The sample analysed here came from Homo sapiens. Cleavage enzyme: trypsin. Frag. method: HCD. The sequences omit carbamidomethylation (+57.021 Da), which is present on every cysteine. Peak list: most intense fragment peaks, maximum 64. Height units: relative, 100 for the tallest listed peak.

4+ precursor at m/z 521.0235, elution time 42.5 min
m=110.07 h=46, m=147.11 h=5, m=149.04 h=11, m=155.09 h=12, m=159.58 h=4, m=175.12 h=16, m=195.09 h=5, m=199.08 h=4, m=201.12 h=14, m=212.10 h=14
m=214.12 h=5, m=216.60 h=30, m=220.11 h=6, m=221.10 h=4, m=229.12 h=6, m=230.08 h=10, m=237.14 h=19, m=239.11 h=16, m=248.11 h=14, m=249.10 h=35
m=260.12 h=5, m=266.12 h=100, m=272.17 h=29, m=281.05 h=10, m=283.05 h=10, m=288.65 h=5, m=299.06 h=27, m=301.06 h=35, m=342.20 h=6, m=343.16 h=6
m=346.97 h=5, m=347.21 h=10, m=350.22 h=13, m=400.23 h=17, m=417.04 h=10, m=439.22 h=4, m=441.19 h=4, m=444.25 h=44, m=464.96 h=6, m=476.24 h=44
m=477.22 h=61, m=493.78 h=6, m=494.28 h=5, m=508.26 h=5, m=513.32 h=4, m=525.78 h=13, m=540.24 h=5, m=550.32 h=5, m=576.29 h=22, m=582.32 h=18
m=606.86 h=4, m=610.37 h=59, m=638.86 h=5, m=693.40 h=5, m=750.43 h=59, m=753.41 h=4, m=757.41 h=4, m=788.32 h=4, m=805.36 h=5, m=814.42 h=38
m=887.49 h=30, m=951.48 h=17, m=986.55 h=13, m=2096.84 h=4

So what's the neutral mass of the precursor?
Neutral mass = 4 × (m/z − 1.00728) = 2080.065 Da.

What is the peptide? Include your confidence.
HQPNVNDLLVHGM[Oxidation]PLQPR [near certain]

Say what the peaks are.
H immonium 110.07, y1 175.12, internal-HG 195.09, internal-DL-CO 201.12, internal-PN 212.10, internal-NV 214.12, internal-DL 229.12, internal-ND 230.08, internal-VH 237.14, b4++ 239.11, b2-H2O 248.11, b2-NH3 249.10, b2 266.12, y2 272.17, b5++ 288.65, internal-DLL 342.20, internal-NDL 343.16, internal-LVH 350.22, y3 400.23, internal-VHGM[Oxidation] 441.19, y8-CH4SO++ 444.25, y8++ 476.24, b4 477.22, y9-CH4SO++ 493.78, y4 513.32, y9++ 525.78, internal-PNVND 540.24, y10-CH4SO++ 550.32, b5 576.29, y10++ 582.32, y11-CH4SO++ 606.86, y5 610.37, y11++ 638.86, y6-CH4SO 693.40, y7-CH4SO 750.43, y13++ 753.41, y6 757.41, b7-NH3 788.32, b7 805.36, y7 814.42, y8-CH4SO 887.49, y8 951.48, y9-CH4SO 986.55

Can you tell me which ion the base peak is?
Peak m/z 266.12 -> b2: the first 2 residues (HQ), charge 1+.

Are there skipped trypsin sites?
None present.

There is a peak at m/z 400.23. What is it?
The signal at m/z 400.23 corresponds to y3, namely the last 3 residues (QPR), charge 1+.

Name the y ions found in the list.
y1, y2, y3, y4, y5, y6, y7, y8, y9, y10, y11 and y13.